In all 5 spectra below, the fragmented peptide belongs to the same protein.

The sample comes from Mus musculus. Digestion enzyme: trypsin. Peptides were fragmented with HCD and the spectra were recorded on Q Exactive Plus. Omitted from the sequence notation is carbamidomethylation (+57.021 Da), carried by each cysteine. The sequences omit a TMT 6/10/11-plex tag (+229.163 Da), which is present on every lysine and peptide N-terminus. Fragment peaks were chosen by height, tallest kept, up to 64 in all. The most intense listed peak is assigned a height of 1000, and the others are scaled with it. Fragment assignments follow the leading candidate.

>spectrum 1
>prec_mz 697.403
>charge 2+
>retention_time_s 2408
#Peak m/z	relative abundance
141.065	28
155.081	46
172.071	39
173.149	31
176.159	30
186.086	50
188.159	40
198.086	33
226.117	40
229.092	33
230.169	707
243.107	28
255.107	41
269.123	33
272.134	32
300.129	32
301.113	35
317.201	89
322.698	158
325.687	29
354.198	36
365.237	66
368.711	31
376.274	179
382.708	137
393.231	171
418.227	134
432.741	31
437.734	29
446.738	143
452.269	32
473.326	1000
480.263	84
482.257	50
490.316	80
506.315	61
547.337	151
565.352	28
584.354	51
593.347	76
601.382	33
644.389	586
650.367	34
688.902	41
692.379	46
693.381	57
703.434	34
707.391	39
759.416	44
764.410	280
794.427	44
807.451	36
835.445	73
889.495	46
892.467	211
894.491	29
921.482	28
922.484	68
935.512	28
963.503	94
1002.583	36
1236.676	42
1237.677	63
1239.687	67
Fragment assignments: 376.27 [y(1) +K], 473.33 [y(2) +P], 601.38 [y(3) +Q], 393.23 [b(1) +Y], 506.32 [b(2) +L], 692.38 [b(4) +GE], 921.48 [b(6) +TQ], 584.35 [y(3)-17], 365.24 [a(1)], 230.17 [tag ion]
Candidate peptides:
1. YLGETQPK - 99%

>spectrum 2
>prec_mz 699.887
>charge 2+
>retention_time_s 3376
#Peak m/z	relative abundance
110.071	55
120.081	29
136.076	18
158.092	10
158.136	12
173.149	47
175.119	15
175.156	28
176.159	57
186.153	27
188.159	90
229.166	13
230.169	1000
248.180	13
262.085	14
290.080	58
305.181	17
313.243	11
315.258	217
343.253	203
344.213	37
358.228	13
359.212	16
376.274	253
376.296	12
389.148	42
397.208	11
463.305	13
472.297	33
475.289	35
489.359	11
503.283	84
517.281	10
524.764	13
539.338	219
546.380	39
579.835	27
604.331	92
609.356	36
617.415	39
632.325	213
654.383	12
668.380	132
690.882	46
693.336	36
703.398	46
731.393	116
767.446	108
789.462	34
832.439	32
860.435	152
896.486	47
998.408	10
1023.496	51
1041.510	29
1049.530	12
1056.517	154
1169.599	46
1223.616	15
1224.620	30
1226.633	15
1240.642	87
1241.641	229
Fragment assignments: 376.27 [y(1) +K], 539.34 [y(2) +Y], 668.38 [y(3) +E], 767.45 [y(4) +V], 896.49 [y(5) +E], 1056.52 [y(6) +C], 343.25 [b(1) +I], 503.28 [b(2) +C], 632.33 [b(3) +E], 731.39 [b(4) +V], 860.44 [b(5) +E], 1023.50 [b(6) +Y], 315.26 [a(1)], 475.29 [a(2)], 604.33 [a(3)], 703.40 [a(4)], 832.44 [a(5)], 690.88 [parent-18^2], 262.09 [internal-CE-28], 290.08 [internal-CE], 389.15 [internal-CEV], 136.08 [imm Y], 230.17 [tag ion]
Candidate peptides:
1. ICEVEYK - 99%

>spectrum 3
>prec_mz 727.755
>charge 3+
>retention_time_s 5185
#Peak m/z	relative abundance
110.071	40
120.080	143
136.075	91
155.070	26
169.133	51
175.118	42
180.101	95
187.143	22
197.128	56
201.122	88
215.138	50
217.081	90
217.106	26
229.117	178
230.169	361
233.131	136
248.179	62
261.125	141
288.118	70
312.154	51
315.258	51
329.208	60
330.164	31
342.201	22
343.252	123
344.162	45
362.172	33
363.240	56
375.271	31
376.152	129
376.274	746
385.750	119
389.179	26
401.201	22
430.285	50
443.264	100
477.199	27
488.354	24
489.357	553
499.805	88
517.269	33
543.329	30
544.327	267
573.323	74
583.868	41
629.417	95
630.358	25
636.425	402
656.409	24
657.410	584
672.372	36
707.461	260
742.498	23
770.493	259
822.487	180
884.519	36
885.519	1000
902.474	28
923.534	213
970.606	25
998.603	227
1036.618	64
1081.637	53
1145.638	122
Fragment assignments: 376.27 [y(1) +K], 489.36 [y(2) +L], 636.43 [y(3) +F], 707.46 [y(4) +A], 822.49 [y(5) +D], 923.53 [y(6) +T], 1036.62 [y(7) +I], 343.25 [b(1) +I], 430.29 [b(2) +S], 544.33 [b(3) +N], 657.41 [b(4) +L], 770.49 [b(5) +I], 885.52 [b(6) +D], 998.60 [b(7) +I], 1145.64 [b(8) +M(+15.99)], 1081.64 [b(8)-64], 315.26 [a(1)], 629.42 [a(4)], 742.50 [a(5)], 970.61 [a(7)], 187.14 [internal-IT-28], 197.13 [internal-IT-18], 201.12 [internal-ID-28], 215.14 [internal-IT], 217.08 [internal-TD], 229.12 [internal-ID], 233.13 [internal-IM(+15.99)-28], 261.13 [internal-IM(+15.99)], 288.12 [internal-TDA], 312.15 [internal-ITD-18], 330.16 [internal-ITD], 342.20 [internal-LID], 344.16 [internal-M(+15.99)IT-18], 362.17 [internal-M(+15.99)IT], 376.15 [internal-DIM(+15.99)], 401.20 [internal-ITDA], 477.20 [internal-M(+15.99)ITD], 120.08 [imm F], 230.17 [tag ion]
Candidate peptides:
1. ISNLIDIM(+15.99)ITDAFLK - 99%

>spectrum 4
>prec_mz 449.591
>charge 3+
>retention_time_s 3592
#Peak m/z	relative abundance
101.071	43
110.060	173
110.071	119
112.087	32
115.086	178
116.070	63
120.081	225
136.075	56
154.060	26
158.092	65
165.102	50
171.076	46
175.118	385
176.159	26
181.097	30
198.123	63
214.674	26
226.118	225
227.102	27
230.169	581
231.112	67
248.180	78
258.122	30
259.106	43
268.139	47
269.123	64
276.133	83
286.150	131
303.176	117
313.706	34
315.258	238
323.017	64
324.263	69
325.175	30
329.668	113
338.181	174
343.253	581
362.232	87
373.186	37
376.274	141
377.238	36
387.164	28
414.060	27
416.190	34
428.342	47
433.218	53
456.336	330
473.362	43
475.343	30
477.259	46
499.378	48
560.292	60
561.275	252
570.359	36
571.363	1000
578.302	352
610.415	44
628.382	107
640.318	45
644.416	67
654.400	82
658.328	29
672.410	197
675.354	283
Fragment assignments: 175.12 [y(1) +R], 303.18 [y(2) +Q], 578.30 [y(4) +QF], 675.35 [y(5) +P], 338.18 [y(5)^2], 343.25 [b(1) +I], 456.34 [b(2) +I], 571.36 [b(3) +D], 672.41 [b(4) +T], 158.09 [y(1)-17], 286.15 [y(2)-17], 433.22 [y(3)-17], 560.29 [y(4)-18], 561.28 [y(4)-17], 658.33 [y(5)-17], 329.67 [y(5)-17^2], 654.40 [b(4)-18], 315.26 [a(1)], 428.34 [a(2)], 644.42 [a(4)], 198.12 [internal-PQ-28], 226.12 [internal-PQ], 276.13 [internal-QF], 373.19 [internal-PQF], 101.07 [imm Q], 112.09 [imm R-17], 120.08 [imm F], 230.17 [tag ion]
Candidate peptides:
1. IIDTPQFQR - 99%

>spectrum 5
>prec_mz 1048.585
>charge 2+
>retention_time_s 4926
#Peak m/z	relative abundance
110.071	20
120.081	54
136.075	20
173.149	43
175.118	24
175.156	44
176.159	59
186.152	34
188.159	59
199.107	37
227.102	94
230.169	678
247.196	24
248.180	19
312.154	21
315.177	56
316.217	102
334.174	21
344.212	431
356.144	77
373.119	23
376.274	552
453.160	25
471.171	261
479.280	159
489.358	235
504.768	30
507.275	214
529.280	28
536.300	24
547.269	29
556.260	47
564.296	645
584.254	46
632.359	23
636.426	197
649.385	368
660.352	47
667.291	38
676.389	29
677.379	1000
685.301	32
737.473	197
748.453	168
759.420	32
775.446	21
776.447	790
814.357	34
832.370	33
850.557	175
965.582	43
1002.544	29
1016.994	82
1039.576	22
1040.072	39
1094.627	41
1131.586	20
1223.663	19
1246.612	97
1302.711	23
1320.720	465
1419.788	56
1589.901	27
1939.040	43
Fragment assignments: 376.27 [y(1) +K], 489.36 [y(2) +I], 636.43 [y(3) +F], 737.47 [y(4) +T], 850.56 [y(5) +I], 965.58 [y(6) +D], 1094.63 [y(7) +E], 1223.66 [y(8) +E], 1320.72 [y(9) +P], 1419.79 [y(10) +V], 1589.90 [y(12) +GL], 344.21 [b(1) +N], 507.28 [b(2) +Y], 564.30 [b(3) +G], 677.38 [b(4) +L], 776.45 [b(5) +V], 1002.54 [b(7) +PE], 1131.59 [b(8) +E], 1246.61 [b(9) +D], 1302.71 [y(9)-18], 547.27 [b(3)-17], 660.35 [b(4)-17], 759.42 [b(5)-17], 316.22 [a(1)], 479.28 [a(2)], 536.30 [a(3)], 649.39 [a(4)], 748.45 [a(5)], 1039.58 [parent-18^2], 1040.07 [parent-17^2], 199.11 [internal-PE-28], 227.10 [internal-PE], 334.17 [internal-YGL], 356.14 [internal-PEE], 471.17 [internal-PEED], 584.25 [internal-PEEDI], 685.30 [internal-PEEDIT], 120.08 [imm F], 136.08 [imm Y], 230.17 [tag ion]
Candidate peptides:
1. NYGLVPEEDITFIK - 99%

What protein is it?
Deoxynucleoside triphosphate triphosphohydrolase SAMHD1 (Samhd1, Q60710).

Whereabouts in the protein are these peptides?
IIDTPQFQR (167-175), NYGLVPEEDITFIK (288-301), ICEVEYK (372-378), ISNLIDIMITDAFLK (421-435), YLGETQPK (499-506).

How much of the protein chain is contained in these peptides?
53 of 658 residues covered (8%).